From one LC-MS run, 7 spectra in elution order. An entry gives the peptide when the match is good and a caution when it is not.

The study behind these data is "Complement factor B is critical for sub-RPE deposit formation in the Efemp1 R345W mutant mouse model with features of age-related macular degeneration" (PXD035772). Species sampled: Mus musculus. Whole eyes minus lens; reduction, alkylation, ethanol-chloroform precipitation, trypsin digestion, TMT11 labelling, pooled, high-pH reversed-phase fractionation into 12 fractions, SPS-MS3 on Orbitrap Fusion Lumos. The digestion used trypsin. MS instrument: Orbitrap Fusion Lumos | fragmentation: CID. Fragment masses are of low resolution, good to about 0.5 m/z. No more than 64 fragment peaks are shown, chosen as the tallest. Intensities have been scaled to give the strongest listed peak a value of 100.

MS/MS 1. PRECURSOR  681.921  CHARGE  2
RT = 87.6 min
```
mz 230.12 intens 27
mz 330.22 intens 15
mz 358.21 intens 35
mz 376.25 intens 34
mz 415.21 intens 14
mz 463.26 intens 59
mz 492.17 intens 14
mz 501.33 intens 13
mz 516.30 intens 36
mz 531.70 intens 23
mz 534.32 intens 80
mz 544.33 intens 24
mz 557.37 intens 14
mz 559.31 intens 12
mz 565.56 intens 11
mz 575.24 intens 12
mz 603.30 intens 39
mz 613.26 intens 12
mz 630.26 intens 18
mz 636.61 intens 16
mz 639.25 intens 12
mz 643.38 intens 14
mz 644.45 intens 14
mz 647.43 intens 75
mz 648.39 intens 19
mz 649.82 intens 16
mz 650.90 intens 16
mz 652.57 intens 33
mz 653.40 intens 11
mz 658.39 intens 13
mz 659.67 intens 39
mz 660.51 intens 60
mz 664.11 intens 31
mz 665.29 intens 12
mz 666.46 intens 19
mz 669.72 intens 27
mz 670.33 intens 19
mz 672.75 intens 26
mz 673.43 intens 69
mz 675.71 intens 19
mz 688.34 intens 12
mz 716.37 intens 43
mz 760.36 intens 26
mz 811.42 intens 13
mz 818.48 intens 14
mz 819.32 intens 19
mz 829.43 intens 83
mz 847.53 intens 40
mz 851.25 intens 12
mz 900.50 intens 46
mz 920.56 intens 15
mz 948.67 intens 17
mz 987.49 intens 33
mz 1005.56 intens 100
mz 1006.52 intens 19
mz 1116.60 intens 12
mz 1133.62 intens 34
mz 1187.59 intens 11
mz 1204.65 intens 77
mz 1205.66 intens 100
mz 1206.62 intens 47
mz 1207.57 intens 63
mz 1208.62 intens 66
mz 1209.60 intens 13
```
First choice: [TMT6plex]-QGTSLLASK[TMT6plex], near certain
Species: Mus musculus
Fragment assignments: y1 376.25, y2 463.26, y3 534.32, y4 647.43, y5 760.36, y6 847.53, y7 948.67, y8 1005.56, b1 358.21, b2 415.21, b3 516.30, b4 603.30, b5 716.37, b6 829.43, b7 900.50, b8 987.49, b6-H2O 811.42, a1 330.22, p-H2O^2+ 672.75, y4 isotope 648.39, y8 isotope 1006.52

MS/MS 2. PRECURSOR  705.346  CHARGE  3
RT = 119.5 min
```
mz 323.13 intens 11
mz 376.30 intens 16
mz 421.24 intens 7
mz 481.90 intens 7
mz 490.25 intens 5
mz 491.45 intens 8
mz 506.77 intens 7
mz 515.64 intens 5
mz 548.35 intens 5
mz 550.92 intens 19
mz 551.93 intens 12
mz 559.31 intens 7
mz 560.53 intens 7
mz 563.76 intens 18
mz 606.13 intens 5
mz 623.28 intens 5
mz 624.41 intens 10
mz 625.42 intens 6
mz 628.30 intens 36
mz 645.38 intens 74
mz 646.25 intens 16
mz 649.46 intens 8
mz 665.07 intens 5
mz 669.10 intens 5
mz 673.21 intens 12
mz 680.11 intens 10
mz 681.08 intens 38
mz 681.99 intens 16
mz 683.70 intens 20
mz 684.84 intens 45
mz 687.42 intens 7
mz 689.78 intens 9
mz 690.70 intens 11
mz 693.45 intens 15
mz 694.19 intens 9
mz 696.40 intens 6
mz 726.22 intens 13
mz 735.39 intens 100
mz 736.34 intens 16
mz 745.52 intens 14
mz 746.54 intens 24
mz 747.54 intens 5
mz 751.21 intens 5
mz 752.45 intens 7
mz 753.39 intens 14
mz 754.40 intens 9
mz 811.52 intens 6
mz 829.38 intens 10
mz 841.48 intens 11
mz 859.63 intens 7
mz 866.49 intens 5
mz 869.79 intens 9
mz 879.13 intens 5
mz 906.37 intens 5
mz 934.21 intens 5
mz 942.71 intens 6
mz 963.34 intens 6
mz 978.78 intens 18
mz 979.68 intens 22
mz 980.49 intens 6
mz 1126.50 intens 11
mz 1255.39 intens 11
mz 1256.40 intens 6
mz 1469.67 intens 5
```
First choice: [TMT6plex]-C[Carbamidomethyl]LC[Carbamidomethyl]NEGYELTPDGK[TMT6plex], near certain
Species: Mus musculus
Fragment assignments: y1 376.30, y3 548.35, y4 645.38, y5 746.54, y6 859.63, b5 906.37, b6 963.34, b7 1126.50, b7^2+ 563.76, b8^2+ 628.30, b9^2+ 684.84, b10 1469.67, b10^2+ 735.39, b13^2+ 869.79, y4^2+ or b3-H2O^2+ 323.13, y11^2+ or b10-H2O^2+ 726.22, b12^2+ or y6-H2O 841.48, y4 isotope 646.25, y5 isotope 747.54

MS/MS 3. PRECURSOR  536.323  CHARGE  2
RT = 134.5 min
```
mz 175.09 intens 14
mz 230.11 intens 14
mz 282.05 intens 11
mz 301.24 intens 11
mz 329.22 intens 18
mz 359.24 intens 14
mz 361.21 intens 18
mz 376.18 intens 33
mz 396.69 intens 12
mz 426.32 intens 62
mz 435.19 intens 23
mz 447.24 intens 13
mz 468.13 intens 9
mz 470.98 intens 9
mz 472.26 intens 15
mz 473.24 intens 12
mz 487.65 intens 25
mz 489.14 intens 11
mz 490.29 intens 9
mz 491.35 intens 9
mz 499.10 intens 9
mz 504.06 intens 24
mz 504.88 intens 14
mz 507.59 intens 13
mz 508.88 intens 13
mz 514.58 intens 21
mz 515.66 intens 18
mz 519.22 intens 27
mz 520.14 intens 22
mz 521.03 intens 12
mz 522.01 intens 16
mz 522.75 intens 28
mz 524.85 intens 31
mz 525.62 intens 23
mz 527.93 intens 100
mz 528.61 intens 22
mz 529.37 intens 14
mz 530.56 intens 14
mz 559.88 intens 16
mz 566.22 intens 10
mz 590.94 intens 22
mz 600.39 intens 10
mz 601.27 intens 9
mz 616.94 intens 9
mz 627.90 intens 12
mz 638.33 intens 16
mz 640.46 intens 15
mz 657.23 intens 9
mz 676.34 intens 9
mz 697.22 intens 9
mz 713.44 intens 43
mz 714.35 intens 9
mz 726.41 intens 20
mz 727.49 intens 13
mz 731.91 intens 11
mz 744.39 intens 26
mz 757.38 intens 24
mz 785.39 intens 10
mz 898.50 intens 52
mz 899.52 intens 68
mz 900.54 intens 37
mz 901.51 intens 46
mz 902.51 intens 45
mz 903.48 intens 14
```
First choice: [TMT6plex]-EIQIPSR, likely / [TMT6plex]-DSPALIAR, long shot
The fragments do not clearly separate these candidates.
Fragment assignments (first sequence): y1 175.09, y6 713.44, y3 or b1 359.24, b2 or y4 472.26, b3 or y5 600.39, y6 isotope 714.35

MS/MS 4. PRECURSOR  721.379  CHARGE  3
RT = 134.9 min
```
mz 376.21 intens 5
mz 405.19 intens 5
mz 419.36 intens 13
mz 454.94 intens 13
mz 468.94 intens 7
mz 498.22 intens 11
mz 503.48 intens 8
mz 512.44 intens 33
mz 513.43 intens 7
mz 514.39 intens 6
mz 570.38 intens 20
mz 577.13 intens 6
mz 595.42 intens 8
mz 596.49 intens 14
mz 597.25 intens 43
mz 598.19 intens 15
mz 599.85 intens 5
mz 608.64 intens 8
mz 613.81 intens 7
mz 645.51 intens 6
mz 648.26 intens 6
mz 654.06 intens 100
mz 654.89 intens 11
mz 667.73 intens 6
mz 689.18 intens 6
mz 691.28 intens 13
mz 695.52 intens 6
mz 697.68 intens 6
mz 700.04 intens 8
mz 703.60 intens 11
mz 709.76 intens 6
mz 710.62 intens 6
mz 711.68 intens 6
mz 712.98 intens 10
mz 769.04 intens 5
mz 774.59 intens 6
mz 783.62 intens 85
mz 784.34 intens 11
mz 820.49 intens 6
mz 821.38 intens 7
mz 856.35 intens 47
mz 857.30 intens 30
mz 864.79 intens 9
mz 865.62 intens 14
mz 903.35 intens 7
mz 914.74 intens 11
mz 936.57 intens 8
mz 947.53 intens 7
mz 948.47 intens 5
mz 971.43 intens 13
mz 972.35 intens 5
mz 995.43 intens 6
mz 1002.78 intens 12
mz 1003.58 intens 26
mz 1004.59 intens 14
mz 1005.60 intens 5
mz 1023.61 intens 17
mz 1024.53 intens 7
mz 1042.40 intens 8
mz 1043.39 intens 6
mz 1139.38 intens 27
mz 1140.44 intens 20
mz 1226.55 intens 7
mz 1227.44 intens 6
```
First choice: [TMT6plex]-LRLPQVSPADSGDYVC[Carbamidomethyl]R, near certain
Species: Mus musculus
Fragment assignments: y4 597.25, y7 856.35, y8 971.43, y9 1042.40, y10 1139.38, y10^2+ 570.38, y11 1226.55, y11^2+ 613.81, b5^2+ 419.36, b6 936.57, b6^2+ 468.94, b7 1023.61, b7^2+ 512.44, b9^2+ 596.49, b10^2+ 654.06, b13^2+ 783.62, b14^2+ 864.79, b15^2+ 914.74, b3-NH3 595.42, b5-NH3 820.49, y4 isotope 598.19, y7 isotope 857.30, y8 isotope 972.35, b7 isotope 1024.53, y9 isotope 1043.39, y10 isotope 1140.44, y11 isotope 1227.44

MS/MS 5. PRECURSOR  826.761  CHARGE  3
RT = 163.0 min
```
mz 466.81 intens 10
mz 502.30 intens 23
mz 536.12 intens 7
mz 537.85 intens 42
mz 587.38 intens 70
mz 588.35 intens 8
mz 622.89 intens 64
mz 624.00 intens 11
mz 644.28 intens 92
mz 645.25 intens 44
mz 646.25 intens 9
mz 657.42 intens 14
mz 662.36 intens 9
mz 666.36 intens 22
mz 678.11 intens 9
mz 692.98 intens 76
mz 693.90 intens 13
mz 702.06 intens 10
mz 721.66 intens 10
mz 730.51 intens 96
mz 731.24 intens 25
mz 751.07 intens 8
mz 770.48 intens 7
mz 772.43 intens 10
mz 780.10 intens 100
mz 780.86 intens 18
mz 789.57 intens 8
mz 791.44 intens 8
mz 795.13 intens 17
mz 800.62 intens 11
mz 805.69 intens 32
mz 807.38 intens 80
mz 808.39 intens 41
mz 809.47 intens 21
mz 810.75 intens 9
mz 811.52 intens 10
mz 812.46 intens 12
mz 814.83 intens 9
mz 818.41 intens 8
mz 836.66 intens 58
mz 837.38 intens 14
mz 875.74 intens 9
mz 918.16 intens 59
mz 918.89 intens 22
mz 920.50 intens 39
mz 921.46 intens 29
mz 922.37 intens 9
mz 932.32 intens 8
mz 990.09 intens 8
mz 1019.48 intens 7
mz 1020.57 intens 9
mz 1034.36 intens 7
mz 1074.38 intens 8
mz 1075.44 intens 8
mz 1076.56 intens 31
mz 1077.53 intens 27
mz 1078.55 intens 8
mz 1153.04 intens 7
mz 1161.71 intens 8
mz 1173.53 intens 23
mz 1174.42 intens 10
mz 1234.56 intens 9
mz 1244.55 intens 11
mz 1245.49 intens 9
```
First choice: [TMT6plex]-GAGGGM[Oxidation]GAGAAAVASAGVIYPFQPR, very likely
Species: Mus musculus
Fragment assignments: y5 644.28, y6 807.38, y7 920.50, y8 1019.48, y9 1076.56, y11 1234.56, b10 932.32, b12^2+ 537.85, b13 1173.53, b13^2+ 587.38, b14 1244.55, b14^2+ 622.89, b15^2+ 666.36, b16^2+ 702.06, b17^2+ 730.51, b18^2+ 780.10, b19^2+ 836.66, b20^2+ 918.16, b24^2+ 1153.04, b15-H2O^2+ 657.42, b16-H2O^2+ 692.98, y5 isotope 645.25, y6 isotope 808.39, y7 isotope 921.46, b13 isotope 1174.42, b14 isotope 1245.49

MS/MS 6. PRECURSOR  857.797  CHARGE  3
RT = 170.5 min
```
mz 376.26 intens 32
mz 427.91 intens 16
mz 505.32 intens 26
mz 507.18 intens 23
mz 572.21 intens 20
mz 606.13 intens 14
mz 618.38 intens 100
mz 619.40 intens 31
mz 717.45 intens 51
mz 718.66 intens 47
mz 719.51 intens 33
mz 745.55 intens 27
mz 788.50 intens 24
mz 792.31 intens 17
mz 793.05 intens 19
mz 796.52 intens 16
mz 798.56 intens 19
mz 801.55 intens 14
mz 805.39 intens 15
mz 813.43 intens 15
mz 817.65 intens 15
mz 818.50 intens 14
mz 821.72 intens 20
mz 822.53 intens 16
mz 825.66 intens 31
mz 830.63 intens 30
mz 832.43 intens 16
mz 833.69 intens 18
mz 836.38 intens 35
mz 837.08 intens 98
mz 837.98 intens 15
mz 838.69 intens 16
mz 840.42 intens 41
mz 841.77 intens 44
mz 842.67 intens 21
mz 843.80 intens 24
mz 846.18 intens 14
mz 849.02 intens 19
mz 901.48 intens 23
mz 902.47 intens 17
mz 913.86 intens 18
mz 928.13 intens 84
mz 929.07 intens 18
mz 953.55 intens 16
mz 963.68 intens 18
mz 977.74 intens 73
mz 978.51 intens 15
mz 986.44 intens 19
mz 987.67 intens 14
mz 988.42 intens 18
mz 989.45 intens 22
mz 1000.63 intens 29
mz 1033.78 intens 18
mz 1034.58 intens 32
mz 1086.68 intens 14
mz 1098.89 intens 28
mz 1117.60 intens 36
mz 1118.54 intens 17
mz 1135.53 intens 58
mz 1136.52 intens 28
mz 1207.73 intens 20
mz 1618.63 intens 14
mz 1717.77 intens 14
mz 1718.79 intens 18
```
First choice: [TMT6plex]-VQDSEISFPEGAEVHVLEK[TMT6plex], near certain
Species: Mus musculus
Fragment assignments: y1 376.26, y2 505.32, y3 618.38, y4 717.45, y5^2+ 427.91, y6 953.55, y9^2+ 606.13, y12^2+ 792.31, y13^2+ 836.38, y16^2+ 1000.63, b3 572.21, b5 788.50, b6 901.48, b7 988.42, b8 1135.53, b12^2+ 745.55, b13 1618.63, b14 1717.77, b15^2+ 928.13, b16^2+ 977.74, b18^2+ 1098.89, b8-H2O 1117.60, y3 isotope 619.40, b6 isotope 902.47, b8 isotope 1136.52, b14 isotope 1718.79

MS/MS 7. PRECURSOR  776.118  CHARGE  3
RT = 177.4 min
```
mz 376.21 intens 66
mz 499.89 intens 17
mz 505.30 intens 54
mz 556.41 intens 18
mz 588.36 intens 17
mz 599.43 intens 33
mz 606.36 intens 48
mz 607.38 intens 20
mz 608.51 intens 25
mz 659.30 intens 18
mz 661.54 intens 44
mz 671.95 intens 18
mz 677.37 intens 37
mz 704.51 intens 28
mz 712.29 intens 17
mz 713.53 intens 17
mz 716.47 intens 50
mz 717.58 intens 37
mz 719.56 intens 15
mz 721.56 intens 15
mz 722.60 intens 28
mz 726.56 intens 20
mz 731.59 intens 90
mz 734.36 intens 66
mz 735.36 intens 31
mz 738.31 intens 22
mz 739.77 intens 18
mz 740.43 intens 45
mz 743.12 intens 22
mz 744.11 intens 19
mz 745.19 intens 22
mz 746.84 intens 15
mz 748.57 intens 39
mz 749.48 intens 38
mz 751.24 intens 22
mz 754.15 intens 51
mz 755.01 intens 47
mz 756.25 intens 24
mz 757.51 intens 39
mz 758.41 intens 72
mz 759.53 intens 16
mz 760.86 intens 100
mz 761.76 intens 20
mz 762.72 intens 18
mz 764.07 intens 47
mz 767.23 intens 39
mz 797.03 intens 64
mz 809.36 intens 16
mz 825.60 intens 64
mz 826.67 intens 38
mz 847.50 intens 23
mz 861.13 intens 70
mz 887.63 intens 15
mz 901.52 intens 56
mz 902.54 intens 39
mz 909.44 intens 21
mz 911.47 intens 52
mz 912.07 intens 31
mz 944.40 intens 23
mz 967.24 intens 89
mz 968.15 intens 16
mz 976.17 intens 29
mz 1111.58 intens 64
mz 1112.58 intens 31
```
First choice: [TMT6plex]-QGAISSQPLPLSALGATEK[TMT6plex], near certain
Species: Mus musculus
Fragment assignments: y1 376.21, y2 505.30, y3 606.36, y4 677.37, y5 734.36, y6 847.50, y10^2+ 608.51, y12^2+ 713.53, b4 599.43, b7 901.52, b9 1111.58, b9^2+ 556.41, b11^2+ 661.54, b13^2+ 740.43, b14^2+ 797.03, b15^2+ 825.60, b16^2+ 861.13, b17^2+ 911.47, y3-H2O 588.36, b18^2+ or y18-H2O^2+ 976.17, y3 isotope 607.38, y5 isotope 735.36, b7 isotope 902.54, b9 isotope 1112.58